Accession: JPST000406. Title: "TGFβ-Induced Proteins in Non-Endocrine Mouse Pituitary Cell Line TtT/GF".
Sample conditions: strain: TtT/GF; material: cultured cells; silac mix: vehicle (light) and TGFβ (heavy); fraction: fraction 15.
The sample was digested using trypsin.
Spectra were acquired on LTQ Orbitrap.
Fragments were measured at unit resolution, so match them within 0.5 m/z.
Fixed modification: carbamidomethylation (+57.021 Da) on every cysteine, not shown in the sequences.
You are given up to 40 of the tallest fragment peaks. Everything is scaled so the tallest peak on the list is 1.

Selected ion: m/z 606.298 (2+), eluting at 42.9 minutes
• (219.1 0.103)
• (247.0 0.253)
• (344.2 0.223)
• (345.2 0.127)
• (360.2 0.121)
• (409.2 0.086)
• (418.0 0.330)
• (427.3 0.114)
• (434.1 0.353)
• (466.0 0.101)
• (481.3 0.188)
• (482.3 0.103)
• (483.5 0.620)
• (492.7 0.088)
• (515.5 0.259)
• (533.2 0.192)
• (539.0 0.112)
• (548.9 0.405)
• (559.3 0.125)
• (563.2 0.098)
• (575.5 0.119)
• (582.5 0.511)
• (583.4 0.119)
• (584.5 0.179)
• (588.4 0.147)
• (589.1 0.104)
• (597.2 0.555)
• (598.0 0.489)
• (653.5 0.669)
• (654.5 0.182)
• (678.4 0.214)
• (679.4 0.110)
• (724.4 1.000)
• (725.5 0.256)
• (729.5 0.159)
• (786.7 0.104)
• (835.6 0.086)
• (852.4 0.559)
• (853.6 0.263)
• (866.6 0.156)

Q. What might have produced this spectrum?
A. DMLQAATHYR(+6.02) (secure)

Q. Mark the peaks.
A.
m/z 219.1: a2
m/z 247.0: b2
m/z 344.2: y2
m/z 360.2: b3
m/z 481.3: y3
m/z 483.5: y8 2+
m/z 548.9: y9 2+
m/z 559.3: b5
m/z 582.5: y4
m/z 583.4: y4 isotope
m/z 597.2: p-H2O 2+
m/z 653.5: y5
m/z 654.5: y5 isotope
m/z 724.4: y6
m/z 725.5: y6 isotope
m/z 852.4: y7
m/z 853.6: y7 isotope

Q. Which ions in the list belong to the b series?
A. b2, b3 and b5.

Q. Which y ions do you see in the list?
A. y2, y3, y4, y5, y6, y7, y8 and y9.

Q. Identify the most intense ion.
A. The peak at m/z 724.4 comes from y6, that is, the last 6 residues (AATHYR), charge 1+.